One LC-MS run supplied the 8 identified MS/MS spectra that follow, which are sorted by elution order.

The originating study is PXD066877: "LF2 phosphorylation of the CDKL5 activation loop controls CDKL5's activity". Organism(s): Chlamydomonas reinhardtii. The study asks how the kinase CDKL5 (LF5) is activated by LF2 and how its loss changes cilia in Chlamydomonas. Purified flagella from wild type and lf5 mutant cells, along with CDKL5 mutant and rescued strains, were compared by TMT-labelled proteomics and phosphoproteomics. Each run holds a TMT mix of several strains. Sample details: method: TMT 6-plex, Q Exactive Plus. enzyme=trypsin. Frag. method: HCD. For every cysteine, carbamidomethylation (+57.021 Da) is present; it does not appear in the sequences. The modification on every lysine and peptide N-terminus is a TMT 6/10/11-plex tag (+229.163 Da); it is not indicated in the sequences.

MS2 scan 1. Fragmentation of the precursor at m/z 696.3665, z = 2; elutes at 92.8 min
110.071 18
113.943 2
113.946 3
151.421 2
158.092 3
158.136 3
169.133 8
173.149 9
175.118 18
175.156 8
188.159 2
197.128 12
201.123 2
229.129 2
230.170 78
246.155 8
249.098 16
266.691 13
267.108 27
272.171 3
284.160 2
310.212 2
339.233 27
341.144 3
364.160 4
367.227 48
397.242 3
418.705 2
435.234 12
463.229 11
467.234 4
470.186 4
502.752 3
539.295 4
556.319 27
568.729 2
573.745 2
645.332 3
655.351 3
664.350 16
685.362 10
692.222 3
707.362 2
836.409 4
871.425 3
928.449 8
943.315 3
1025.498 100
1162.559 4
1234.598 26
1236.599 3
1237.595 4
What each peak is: 175.12 y1 +R, 246.16 y2 +A, 556.32 y6, 685.36 y7 +E, 871.43 y9 +GE, 928.45 y10 +G, 1025.50 y11 +P, 367.23 b1 +H, 707.36 b5, 836.41 b6 +E, 418.71 b6(2+), 467.23 b7(2+) +P, 502.75 b8(2+) +A, 158.09 y1-17, 229.13 y2-17, 539.30 y6-17, 339.23 a1, 341.14 int. PGGE, 470.19 int. PGGEE, 110.07 imm H, 230.17 cleaved tag
Proposed peptide: HPGGEEPAAAAR
Conf.: 0.99
Runners-up: n/a
Elemental formula: C56[13C]4H95N18[15N]O19 | Calculated mass: 1390.7156 Da

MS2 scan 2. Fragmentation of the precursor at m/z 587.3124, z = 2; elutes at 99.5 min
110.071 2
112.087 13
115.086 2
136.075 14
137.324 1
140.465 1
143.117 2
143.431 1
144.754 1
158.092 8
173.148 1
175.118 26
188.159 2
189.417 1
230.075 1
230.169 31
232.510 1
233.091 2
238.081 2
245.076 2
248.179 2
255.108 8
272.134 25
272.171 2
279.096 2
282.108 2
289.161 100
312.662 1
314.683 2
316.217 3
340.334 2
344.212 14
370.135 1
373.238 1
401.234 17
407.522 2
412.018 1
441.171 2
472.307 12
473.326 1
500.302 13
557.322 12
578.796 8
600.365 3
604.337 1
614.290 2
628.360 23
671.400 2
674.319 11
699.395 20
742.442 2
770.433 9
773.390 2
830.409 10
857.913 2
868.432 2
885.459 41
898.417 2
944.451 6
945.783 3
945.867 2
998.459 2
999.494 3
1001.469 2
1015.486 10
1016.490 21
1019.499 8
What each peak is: 175.12 y1 +R, 289.16 y2 +N, 674.32 y7, 773.39 y8 +V, 830.41 y9 +G, 344.21 b1 +N, 401.23 b2 +G, 500.30 b3 +V, 557.32 b4 +G, 628.36 b5 +A, 699.40 b6 +A, 770.43 b7 +A, 885.46 b8 +D, 999.49 b9 +N, 158.09 y1-17, 272.13 y2-17, 868.43 b8-17, 316.22 a1, 373.24 a2, 472.31 a3, 600.37 a5, 671.40 a6, 742.44 a7, 578.80 p-17(2+), 230.08 int. DN, 112.09 imm R-17, 230.17 cleaved tag
Proposed peptide: NGVGAAADNR
Conf.: 0.99
Runners-up: n/a
Elemental formula: C44[13C]4H81N16[15N]O17 | Calculated mass: 1172.6101 Da

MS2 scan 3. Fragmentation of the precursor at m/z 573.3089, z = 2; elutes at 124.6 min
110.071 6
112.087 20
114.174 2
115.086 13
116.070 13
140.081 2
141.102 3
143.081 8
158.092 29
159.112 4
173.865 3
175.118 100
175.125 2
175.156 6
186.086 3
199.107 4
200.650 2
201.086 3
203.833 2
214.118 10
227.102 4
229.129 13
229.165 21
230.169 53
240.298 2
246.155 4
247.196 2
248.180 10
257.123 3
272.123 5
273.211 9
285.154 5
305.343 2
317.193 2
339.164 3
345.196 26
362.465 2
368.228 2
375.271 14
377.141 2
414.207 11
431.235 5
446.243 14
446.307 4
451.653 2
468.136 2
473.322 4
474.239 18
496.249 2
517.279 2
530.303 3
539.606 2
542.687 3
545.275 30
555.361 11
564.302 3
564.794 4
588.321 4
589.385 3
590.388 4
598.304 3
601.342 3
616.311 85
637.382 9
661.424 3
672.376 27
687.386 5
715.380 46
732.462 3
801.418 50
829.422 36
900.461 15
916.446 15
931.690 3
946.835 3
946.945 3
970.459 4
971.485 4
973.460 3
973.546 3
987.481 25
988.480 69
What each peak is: 175.12 y1 +R, 246.16 y2 +A, 317.19 y3 +A, 431.24 y4 +N, 530.30 y5 +V, 601.34 y6 +A, 672.38 y7 +A, 801.42 y8 +E, 345.20 b1 +D, 474.24 b2 +E, 545.28 b3 +A, 616.31 b4 +A, 715.38 b5 +V, 829.42 b6 +N, 900.46 b7 +A, 158.09 y1-17, 229.13 y2-17, 414.21 y4-17, 598.30 b4-18, 446.24 a2, 517.28 a3, 588.32 a4, 687.39 a5, 564.30 p-18(2+), 564.79 p-17(2+), 115.09 int. AA-28, 143.08 int. AA, 186.09 int. NA, 201.09 int. EA, 214.12 int. VN, 257.12 int. NAA, 272.12 int. EAA, 285.15 int. AVN, 112.09 imm R-17, 230.17 cleaved tag
Proposed peptide: DEAAVNAAR
Conf.: 0.99
Runners-up: n/a
Elemental formula: C44[13C]4H81N14[15N]O17 | Calculated mass: 1144.6039 Da

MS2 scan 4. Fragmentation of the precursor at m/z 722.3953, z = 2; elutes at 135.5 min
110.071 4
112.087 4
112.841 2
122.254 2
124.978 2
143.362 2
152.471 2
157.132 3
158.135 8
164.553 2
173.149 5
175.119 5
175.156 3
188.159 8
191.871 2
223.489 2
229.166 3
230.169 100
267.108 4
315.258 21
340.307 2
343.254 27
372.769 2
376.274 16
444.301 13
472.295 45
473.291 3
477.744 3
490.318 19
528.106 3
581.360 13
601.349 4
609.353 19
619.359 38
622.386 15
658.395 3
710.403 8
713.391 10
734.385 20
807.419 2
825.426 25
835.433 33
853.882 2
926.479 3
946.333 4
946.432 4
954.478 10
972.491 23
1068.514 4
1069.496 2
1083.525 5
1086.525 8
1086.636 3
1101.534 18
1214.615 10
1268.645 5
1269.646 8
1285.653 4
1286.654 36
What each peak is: 376.27 y1 +K, 490.32 y2 +N, 619.36 y3 +E, 734.39 y4 +D, 835.43 y5 +T, 972.49 y6 +H, 1101.53 y7 +E, 343.25 b1 +L, 472.30 b2 +E, 609.35 b3 +H, 710.40 b4 +T, 825.43 b5 +D, 954.48 b6 +E, 1068.51 b7 +N, 473.29 y2-17, 601.35 y3-18, 1083.53 y7-18, 807.42 b5-18, 315.26 a1, 444.30 a2, 581.36 a3, 926.48 a6, 713.39 p-18(2+), 267.11 int. EH, 110.07 imm H, 230.17 cleaved tag
Proposed peptide: LEHTDENK
Conf.: 0.99
Runners-up: n/a
Elemental formula: C56[13C]8H104N14[15N]2O21 | Calculated mass: 1442.7771 Da

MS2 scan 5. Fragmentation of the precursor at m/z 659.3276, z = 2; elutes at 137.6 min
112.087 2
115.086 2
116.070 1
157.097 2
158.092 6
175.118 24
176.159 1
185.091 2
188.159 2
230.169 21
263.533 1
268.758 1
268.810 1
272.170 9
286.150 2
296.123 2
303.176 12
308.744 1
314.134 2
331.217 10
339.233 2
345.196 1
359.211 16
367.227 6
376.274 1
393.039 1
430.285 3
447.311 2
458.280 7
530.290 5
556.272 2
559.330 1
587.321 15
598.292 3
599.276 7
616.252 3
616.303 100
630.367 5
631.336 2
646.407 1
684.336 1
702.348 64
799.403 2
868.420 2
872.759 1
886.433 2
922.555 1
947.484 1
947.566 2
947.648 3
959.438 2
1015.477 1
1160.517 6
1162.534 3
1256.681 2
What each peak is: 175.12 y1 +R, 303.18 y3 +GA, 616.30 y6 +PSE, 959.44 y9 +VED, 359.21 b1 +E, 458.28 b2 +V, 587.32 b3 +E, 702.35 b4 +D, 799.40 b5 +P, 886.43 b6 +S, 1015.48 b7 +E, 158.09 y1-17, 286.15 y3-17, 598.29 y6-18, 599.28 y6-17, 684.34 b4-18, 868.42 b6-18, 331.22 a1, 430.29 a2, 559.33 a3, 157.10 int. PS-28, 185.09 int. PS, 296.12 int. PSE-18, 314.13 int. PSE, 112.09 imm R-17, 230.17 cleaved tag
Proposed peptide: EVEDPSEGAR
Conf.: 0.99
Runners-up: n/a
Elemental formula: C51[13C]4H89N14[15N]O22 | Calculated mass: 1316.6411 Da

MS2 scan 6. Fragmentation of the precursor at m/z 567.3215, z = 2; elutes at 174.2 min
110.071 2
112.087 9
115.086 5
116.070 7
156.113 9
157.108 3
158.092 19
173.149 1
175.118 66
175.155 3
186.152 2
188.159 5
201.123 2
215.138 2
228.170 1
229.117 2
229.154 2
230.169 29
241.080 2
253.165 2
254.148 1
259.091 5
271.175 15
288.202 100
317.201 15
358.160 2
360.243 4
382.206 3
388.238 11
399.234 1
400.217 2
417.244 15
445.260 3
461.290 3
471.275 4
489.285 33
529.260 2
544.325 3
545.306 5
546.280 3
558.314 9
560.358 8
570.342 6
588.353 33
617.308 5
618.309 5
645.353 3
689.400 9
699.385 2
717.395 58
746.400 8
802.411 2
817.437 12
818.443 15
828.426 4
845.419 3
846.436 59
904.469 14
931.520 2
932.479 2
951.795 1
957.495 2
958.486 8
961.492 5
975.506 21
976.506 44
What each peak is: 175.12 y1 +R, 288.20 y2 +L, 417.24 y3 +E, 546.28 y4 +E, 645.35 y5 +V, 746.40 y6 +T, 817.44 y7 +A, 317.20 b1 +S, 388.24 b2 +A, 489.29 b3 +T, 588.35 b4 +V, 717.40 b5 +E, 846.44 b6 +E, 157.11 y1-18, 158.09 y1-17, 271.18 y2-17, 399.23 y3-18, 400.22 y3-17, 529.26 y4-17, 471.28 b3-18, 570.34 b4-18, 699.39 b5-18, 828.43 b6-18, 360.24 a2, 461.29 a3, 560.36 a4, 689.40 a5, 818.44 a6, 558.31 p-18(2+), 201.12 int. TV, 229.12 int. VE, 241.08 int. EE-18, 259.09 int. EE, 358.16 int. VEE, 112.09 imm R-17, 230.17 cleaved tag
Proposed peptide: SATVEELR
Conf.: 0.99
Runners-up: n/a
Elemental formula: C45[13C]4H85N12[15N]O17 | Calculated mass: 1132.6291 Da

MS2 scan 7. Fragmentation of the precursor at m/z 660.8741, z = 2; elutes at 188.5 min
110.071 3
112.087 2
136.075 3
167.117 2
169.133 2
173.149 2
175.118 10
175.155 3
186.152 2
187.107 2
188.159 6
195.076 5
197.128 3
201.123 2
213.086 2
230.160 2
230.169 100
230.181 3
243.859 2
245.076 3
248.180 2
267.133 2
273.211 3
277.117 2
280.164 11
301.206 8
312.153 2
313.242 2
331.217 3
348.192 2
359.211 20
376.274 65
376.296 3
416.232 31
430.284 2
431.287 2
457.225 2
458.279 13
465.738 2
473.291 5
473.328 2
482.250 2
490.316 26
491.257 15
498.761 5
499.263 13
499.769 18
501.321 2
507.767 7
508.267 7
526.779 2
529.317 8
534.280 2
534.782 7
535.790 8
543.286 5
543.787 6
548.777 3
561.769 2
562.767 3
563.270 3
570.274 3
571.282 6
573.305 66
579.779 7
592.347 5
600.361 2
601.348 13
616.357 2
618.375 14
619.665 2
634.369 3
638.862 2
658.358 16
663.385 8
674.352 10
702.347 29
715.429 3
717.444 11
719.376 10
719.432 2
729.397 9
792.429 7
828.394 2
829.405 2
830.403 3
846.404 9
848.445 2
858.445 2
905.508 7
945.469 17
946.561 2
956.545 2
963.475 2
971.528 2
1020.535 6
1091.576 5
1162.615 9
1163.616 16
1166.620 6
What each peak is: 376.27 y1 +K, 592.35 y3 +TD, 663.39 y4 +A, 792.43 y5 +E, 905.51 y6 +L, 1020.54 y7 +D, 301.21 b1 +A, 416.23 b2 +D, 529.32 b3 +L, 658.36 b4 +E, 729.40 b5 +A, 945.47 b7 +TD, 473.29 y2-18, 273.21 a1, 501.32 a3, 230.17 cleaved tag
Proposed peptide: ADLEATDK
Conf.: 0.99
Runners-up: n/a
Elemental formula: C51[13C]8H99N11[15N]2O20 | Calculated mass: 1319.7338 Da

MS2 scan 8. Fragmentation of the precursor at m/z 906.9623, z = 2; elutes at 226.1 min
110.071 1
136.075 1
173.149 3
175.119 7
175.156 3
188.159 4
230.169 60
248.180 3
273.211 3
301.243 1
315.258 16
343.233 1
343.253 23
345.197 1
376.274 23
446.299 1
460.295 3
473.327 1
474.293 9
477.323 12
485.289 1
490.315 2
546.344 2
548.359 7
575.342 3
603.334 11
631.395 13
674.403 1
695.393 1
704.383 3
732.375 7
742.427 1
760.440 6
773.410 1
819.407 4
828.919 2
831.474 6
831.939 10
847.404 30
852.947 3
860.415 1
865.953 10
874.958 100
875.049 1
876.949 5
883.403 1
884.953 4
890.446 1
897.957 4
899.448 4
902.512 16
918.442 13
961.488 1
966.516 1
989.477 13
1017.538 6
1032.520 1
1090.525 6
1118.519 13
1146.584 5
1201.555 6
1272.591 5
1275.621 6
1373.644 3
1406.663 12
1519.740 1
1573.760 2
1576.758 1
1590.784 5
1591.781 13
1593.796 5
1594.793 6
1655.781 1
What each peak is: 376.27 y1 +K, 477.32 y2 +T, 548.36 y3 +A, 695.39 y4 +M[Oxidation], 966.52 y7 +AAE, 343.25 b1 +I, 474.29 b2 +M, 603.33 b3 +E, 732.38 b4 +E, 847.40 b5 +D, 918.44 b6 +A, 989.48 b7 +A, 1118.52 b8 +E, 460.30 y2-17, 631.40 y4-64, 760.44 y5-64, 831.47 y6-64, 902.51 y7-64, 1017.54 y8-64, 1146.58 y9-64, 1275.62 y10-64, 1406.66 y11-64, 1201.56 b9-64, 1272.59 b10-64, 1373.64 b11-64, 315.26 a1, 446.30 a2, 575.34 a3, 704.38 a4, 819.41 a5, 890.45 a6, 961.49 a7, 1090.53 a8, 874.96 p-64(2+), 897.96 p-18(2+), 230.17 cleaved tag
Proposed peptide: IMEEDAAEM[Oxidation]ATK
Conf.: 0.99
Runners-up: n/a
Elemental formula: C70[13C]8H131N15[15N]2O27S2 | Calculated mass: 1811.9051 Da